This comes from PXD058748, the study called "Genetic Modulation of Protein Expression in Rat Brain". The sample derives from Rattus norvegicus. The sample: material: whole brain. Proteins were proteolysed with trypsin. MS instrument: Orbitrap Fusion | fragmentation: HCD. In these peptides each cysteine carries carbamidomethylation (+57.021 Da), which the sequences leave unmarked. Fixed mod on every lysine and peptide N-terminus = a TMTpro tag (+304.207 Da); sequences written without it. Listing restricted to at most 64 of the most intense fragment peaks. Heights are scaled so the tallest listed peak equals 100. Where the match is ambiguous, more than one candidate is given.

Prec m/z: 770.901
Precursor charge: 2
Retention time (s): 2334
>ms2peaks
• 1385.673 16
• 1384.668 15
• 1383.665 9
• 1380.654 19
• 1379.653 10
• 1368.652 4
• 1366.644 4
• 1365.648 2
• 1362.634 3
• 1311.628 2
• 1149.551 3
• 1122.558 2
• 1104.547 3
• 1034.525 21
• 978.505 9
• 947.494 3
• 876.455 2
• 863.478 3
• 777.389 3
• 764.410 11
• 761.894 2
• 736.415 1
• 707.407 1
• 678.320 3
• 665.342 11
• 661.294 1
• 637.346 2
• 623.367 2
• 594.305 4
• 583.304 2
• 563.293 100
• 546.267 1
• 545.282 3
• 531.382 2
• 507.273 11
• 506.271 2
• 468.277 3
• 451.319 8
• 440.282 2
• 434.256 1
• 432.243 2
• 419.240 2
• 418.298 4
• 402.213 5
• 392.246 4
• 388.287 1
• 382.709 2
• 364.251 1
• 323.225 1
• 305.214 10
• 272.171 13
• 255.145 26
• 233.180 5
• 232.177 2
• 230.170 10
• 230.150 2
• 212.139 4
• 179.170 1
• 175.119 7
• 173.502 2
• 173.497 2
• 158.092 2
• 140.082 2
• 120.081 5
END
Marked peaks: 175.119 (y1) | 272.171 (y2) | 419.240 (y3) | 506.271 (y4) | 563.293 (y5) | 678.320 (y6) | 777.389 (y7) | 876.455 (y8) | 947.494 (y9) | 1034.525 (y10) | 1149.551 (y11) | 392.246 (b1) | 507.273 (b2) | 594.305 (b3) | 665.342 (b4) | 764.410 (b5) | 863.478 (b6) | 978.505 (b7) | 1122.558 (b9) | 158.092 (y1-NH3) | 255.145 (y2-NH3) | 402.213 (y3-NH3) | 545.282 (y5-H2O) | 546.267 (y5-NH3) | 661.294 (y6-NH3) | 1104.547 (b9-H2O) | 364.251 (a1) | 637.346 (a4) | 736.415 (a5) | 761.894 (precursor-H2O++) | 120.081 (immonium F) | 305.214 (tag ion)
Potential peptides:
  SDSAVVDGSFPR (0.99)
Chemical formula: C60[13C]7H106N16[15N]2O23 | Matched intensity: 65% | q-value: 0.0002 | From protein: NHL repeat containing 2 (Nhlrc2, A0ABK0M4I3) | Species: Rattus norvegicus | Residues the ladder does not order: none